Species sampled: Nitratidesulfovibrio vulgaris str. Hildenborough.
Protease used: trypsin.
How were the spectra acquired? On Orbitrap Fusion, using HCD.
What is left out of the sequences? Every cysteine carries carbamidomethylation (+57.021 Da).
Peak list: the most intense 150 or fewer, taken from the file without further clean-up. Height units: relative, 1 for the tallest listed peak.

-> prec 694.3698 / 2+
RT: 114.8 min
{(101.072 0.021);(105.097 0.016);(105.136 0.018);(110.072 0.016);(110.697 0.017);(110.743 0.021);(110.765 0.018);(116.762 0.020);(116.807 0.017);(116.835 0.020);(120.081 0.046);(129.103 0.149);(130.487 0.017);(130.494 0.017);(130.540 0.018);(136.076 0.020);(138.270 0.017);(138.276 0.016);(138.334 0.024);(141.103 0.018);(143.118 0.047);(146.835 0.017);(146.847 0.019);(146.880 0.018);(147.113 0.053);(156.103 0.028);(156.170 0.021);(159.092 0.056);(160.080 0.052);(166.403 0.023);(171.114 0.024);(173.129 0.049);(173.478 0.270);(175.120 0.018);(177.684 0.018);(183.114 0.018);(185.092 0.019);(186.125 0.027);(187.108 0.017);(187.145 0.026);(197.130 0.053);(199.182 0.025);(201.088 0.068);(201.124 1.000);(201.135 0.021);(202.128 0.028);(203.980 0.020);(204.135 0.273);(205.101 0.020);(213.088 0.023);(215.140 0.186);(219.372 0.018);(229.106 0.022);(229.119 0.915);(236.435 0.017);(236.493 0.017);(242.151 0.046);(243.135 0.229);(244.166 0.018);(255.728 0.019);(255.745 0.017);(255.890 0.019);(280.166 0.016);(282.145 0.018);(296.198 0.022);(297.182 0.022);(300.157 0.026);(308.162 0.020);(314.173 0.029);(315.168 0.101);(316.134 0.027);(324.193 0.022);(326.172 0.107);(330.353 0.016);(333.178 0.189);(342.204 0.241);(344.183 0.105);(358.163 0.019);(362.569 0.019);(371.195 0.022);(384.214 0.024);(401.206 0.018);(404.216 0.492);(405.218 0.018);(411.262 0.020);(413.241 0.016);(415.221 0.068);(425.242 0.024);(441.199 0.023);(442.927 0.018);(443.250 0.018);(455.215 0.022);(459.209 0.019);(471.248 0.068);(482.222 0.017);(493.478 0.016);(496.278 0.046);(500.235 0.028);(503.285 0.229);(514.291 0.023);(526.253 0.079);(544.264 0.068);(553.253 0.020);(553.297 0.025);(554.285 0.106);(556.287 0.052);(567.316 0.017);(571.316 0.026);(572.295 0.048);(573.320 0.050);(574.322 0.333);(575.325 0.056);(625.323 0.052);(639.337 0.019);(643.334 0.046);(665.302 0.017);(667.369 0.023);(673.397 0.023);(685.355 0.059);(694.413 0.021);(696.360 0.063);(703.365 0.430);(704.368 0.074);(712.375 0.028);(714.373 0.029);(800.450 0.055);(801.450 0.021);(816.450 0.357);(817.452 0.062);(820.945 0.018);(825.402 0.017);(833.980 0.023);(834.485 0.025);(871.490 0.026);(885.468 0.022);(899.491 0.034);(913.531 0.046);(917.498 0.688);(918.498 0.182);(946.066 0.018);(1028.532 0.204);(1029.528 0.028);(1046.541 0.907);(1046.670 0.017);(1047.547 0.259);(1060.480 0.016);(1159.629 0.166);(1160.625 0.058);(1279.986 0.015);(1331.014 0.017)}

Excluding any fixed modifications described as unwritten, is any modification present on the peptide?
No modification to report.

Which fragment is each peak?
{"147.113": "y1", "204.135": "y2", "333.178": "y3", "404.216": "y4", "503.285": "y5", "574.322": "y6", "703.365": "y7", "816.450": "y8", "917.498": "y9", "1046.541": "y10", "1159.629": "y11", "229.119": "b2", "342.204": "b3", "471.248": "b4", "572.295": "b5", "885.468": "b8", "129.103": "y1-H2O", "186.125": "y2-H2O", "187.108": "y2-NH3", "315.168": "y3-H2O", "899.491": "y9-H2O", "1028.532": "y10-H2O", "571.316": "y11-H2O^2", "324.193": "b3-H2O", "554.285": "b5-H2O", "667.369": "b6-H2O", "201.124": "a2", "443.250": "a4", "143.118": "internal AV-CO", "171.114": "internal AV", "187.145": "internal TL-CO", "197.130": "internal TL-H2O", "201.088": "internal EA", "215.140": "internal TL", "242.151": "internal AVA", "243.135": "internal IE", "282.145": "internal EAV-H2O", "300.157": "internal EAV", "314.173": "internal LEA", "326.172": "internal IET-H2O", "344.183": "internal IET", "371.195": "internal EAVA", "413.241": "internal LEAV", "415.221": "internal TLEA", "202.128": "a2 M+1", "405.218": "y4 M+1", "575.325": "y6 M+1", "704.368": "y7 M+1", "817.452": "y8 M+1", "918.498": "y9 M+1", "1029.528": "y10-H2O M+1", "1047.547": "y10 M+1", "1160.625": "y11 M+1"}

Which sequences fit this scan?
DLIETLEAVAEGK
Certainty: 0.99

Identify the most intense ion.
The annotation at m/z 201.124 is a2, which stands for the first 2 residues (DL), charge 1+, minus CO.

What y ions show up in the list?
y1, y2, y3, y4, y5, y6, y7, y8, y9, y10 and y11.

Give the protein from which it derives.
Carbon monoxide dehydrogenase (cooS, Q72A99), residues 103 to 115.

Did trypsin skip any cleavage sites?
Missed sites: 0.